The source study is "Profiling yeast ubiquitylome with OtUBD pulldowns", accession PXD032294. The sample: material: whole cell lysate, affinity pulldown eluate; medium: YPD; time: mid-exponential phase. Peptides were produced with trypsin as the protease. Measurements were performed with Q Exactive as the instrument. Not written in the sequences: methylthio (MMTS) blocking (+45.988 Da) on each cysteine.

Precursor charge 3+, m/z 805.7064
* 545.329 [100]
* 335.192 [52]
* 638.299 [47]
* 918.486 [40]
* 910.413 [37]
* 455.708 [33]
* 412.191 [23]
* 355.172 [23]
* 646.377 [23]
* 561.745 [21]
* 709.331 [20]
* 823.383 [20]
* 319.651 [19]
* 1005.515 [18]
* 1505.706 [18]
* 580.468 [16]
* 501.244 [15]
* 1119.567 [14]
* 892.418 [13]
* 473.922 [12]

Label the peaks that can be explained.
y3 335.192, y5 545.329, y6 646.377, y9 918.486, y10 1005.515, y11 1119.567, y15 1505.706, b5 501.244, b6 638.299, b6^2 319.651, b7 709.331, b7^2 355.172, b8 823.383, b8^2 412.191, b9 910.413, b9^2 455.708, b11^2 561.745

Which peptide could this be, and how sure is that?
RAEGSHANSPDSSNSNGTTPISTK, 0.99

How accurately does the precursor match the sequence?
Against the calculated m/z of 805.7092, the error is -3.5 ppm.